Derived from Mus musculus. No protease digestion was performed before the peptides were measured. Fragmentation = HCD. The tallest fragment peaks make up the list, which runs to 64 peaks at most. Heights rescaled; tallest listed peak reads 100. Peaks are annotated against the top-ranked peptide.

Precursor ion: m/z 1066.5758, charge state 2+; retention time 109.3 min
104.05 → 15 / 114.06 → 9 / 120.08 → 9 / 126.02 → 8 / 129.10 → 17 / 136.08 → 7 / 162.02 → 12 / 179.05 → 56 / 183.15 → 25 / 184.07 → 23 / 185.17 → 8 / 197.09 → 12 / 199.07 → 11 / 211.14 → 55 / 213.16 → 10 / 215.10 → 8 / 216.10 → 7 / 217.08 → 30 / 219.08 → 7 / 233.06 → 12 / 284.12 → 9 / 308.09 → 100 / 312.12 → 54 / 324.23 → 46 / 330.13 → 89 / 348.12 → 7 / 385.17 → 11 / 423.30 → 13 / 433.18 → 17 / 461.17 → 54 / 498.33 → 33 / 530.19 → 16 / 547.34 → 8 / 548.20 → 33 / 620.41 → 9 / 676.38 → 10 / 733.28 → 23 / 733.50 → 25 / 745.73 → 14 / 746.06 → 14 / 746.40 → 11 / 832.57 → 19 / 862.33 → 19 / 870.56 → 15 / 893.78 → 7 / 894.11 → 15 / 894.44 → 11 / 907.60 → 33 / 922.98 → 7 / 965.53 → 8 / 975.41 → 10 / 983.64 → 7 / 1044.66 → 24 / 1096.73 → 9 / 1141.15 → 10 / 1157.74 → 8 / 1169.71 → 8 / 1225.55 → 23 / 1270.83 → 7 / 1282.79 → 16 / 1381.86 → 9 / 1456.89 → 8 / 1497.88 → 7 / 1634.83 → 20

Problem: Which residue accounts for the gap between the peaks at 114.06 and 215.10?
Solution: A gap of 101.04 fits threonine (T), residue mass 101.05.

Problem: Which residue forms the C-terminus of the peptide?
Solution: Glycine (G).

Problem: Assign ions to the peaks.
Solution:
y5 498.33
y9 907.60
y10 +H 1044.66
y11 +I 1157.74
y12 +L 1270.83
y14 +GE 1456.89
b1 +[Acetyl]-A 114.06
b2 +T 215.10
b3 +D 330.13
b4 +M 461.17
b5 +S 548.20
b7 +QG 733.28
b8 +E 862.33
b9 +L 975.41
b11 +IH 1225.55
b15 1634.83
b17 2+ +PL 922.98
y13-H2O 1381.86
b2-H2O 197.09
b3-H2O 312.12
b5-H2O 530.19
a4 433.18
internal-LP-CO 183.15
internal-IV-CO 185.17
internal-TD-H2O 199.07
internal-LP 211.14
internal-IV 213.16
internal-SQ 216.10
internal-TD 217.08
internal-MS 219.08
internal-LPL 324.23
internal-TDM 348.12
internal-PLIV 423.30
internal-PKALPL 620.41
M immonium 104.05

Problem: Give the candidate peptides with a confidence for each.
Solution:
- [Acetyl]-ATDMSQGELIHPKALPLIVG, 0.99

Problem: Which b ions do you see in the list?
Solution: b1, b2, b3, b4, b5, b7, b8, b9, b11, b15 and b17.

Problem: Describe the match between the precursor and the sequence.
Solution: The theoretical value, m/z 1066.5746, yields a relative error of +1.1 ppm.

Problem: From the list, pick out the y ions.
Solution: y5, y9, y10, y11, y12 and y14.